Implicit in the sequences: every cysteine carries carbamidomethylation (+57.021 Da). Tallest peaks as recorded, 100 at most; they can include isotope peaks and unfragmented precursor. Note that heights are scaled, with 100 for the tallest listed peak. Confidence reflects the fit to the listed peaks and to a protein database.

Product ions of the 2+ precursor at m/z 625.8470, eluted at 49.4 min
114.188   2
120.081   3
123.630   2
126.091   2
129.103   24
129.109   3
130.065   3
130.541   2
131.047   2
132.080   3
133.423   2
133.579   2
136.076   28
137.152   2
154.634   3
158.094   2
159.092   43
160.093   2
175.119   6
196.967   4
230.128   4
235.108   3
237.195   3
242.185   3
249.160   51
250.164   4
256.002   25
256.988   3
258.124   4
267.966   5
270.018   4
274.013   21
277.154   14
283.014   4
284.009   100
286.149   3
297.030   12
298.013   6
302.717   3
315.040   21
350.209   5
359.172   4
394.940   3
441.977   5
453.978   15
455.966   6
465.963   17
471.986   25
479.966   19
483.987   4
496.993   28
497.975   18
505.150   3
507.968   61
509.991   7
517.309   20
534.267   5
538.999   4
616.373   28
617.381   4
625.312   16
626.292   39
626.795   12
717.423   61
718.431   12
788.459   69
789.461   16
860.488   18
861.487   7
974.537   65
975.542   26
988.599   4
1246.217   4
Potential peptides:
1. YLWATVTIQR, probability 0.99
Chemical formula: C59H91N15O15
Theoretical neutral mass: 1249.6819 Da
Bond coverage: 6 of 9
Source protein: Abnormal spindle-like microcephaly-associated protein (ASPM, Q8IZT6)
Position in protein: 1393-1402
Species: Homo sapiens
Neutral mass: 1249.679 Da
Peaks accounted for:
136.076 imm. Y
158.094 y1-NH3+
159.092 imm. W
160.093 imm. W M+1
175.119 y1+
230.128 internal WA-CO
249.160 a2+
250.164 a2+ M+1
258.124 internal WA
277.154 b2+
286.149 y2-NH3+
350.209 y6-H2O++
359.172 internal WAT
517.309 y4+
534.267 b4+
616.373 y5+
617.381 y5+ M+1
717.423 y6+
718.431 y6+ M+1
788.459 y7+
789.461 y7+ M+1
974.537 y8+
975.542 y8+ M+1

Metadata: Source species: Homo sapiens. Enzyme used for proteolysis: trypsin. How were the ions fragmented? By HCD.